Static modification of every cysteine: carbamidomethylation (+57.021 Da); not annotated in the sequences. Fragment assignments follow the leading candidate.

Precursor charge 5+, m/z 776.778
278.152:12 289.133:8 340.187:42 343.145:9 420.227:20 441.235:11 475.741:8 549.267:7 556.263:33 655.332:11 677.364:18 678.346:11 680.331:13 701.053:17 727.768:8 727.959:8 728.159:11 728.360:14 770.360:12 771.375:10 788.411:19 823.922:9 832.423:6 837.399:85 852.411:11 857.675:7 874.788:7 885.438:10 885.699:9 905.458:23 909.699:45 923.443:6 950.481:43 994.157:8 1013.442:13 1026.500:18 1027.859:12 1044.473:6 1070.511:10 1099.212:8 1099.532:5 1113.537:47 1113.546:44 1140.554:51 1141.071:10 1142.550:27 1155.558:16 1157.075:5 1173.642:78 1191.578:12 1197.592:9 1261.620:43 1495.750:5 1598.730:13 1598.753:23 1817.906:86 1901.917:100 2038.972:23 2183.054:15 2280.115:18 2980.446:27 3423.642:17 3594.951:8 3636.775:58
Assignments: 278.152 y2 +MK, 420.227 y4 +AA, 549.267 y5 +E, 677.364 y6 +K, 837.399 y7 +C, 950.481 y8 +L, 475.741 y8++, 1113.546 y9 +Y, 678.346 y11++ +LE, 771.375 y13++ +AD, 1598.753 y14 +G, 1901.917 y17 +GFV, 2038.972 y18 +H, 680.331 y18+++, 1070.511 y19++ +T, 1155.558 y21++ +GI, 874.788 y24+++ +KIA, 2980.446 y27 +DQD, 994.157 y27+++, 1099.212 y30+++ +TDV, 1817.906 y33++ +PLE, 727.768 y33^5, 343.145 b3 +NMP, 2183.054 b20, 728.360 b20+++, 289.133 CK internal, 340.187 PLE internal, 441.235 PLET internal, 556.263 PLETD internal, 655.332 PLETDV internal
Suggested sequence: NMPLETDVDQDKIAGITHGFVGADLEYLCKEAAMK - 99%
Chemical formula: C168H267N43O56S3 | Cleavages seen: 20 of 34 | Source protein: AAA family ATPase, CDC48 subfamily protein (cdc48-6, A0A060HU21) | Organism: Nitrososphaera viennensis | Residues whose order the peaks leave open: N1-M2, L4-E5, T6-V8, D9-D11, K12-A14, G15-I16, G19-F20, A23-D24, L25-E26, M34-K35

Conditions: Sample: Nitrososphaera viennensis EN76. Conditions of this sample: strain: EN76; material: cells; treatment: copper limitation (TETA chelator); time: 13 days; extract: TRIzol protein extract. Protein digestion was performed with trypsin. What were the spectra measured on? Q Exactive Plus. Multiply charged fragments may be listed at their singly charged m/z, since the data were charge-deconvoluted.